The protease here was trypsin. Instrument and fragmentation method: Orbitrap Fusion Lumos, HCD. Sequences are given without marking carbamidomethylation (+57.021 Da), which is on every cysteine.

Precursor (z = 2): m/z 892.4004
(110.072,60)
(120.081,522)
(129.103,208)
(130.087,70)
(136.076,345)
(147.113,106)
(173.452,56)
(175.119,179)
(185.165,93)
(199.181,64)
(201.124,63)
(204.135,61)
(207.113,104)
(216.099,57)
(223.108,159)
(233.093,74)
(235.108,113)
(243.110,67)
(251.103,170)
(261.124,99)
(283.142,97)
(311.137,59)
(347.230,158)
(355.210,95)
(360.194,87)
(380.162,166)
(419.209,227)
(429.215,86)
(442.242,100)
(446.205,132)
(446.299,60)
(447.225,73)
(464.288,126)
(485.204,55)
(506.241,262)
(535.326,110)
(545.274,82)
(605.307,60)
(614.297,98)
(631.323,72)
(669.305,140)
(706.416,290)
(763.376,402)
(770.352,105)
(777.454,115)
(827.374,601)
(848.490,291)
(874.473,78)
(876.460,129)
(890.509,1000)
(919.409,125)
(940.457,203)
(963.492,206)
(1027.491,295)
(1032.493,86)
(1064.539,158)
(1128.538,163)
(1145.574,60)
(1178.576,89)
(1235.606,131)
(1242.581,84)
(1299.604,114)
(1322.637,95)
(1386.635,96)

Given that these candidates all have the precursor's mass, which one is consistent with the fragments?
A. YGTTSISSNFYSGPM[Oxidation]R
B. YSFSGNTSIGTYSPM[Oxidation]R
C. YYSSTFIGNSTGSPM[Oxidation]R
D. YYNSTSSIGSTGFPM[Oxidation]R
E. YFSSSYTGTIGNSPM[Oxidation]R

YSFSGNTSIGTYSPM[Oxidation]R, listed as B.

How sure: very strong
Peak assignments: 120.08 -> Imm-F, 136.08 -> Imm-Y, 175.12 -> y1, 223.11 -> a2, 233.09 -> b2-H2O, 251.10 -> b2, 355.21 -> y3-CH4SO, 380.16 -> b3-H2O, 419.21 -> y3, 442.24 -> y4-CH4SO, 485.20 -> b4, 506.24 -> y4, 605.31 -> y5-CH4SO, 669.31 -> y5, 763.38 -> y7-CH4SO, 770.35 -> y6, 827.37 -> y7, 876.46 -> y8-CH4SO, 940.46 -> y8, 963.49 -> y9-CH4SO, 1027.49 -> y9, 1064.54 -> y10-CH4SO, 1128.54 -> y10, 1178.58 -> y11-CH4SO, 1235.61 -> y12-CH4SO, 1242.58 -> y11, 1299.60 -> y12, 1322.64 -> y13-CH4SO, 1386.64 -> y13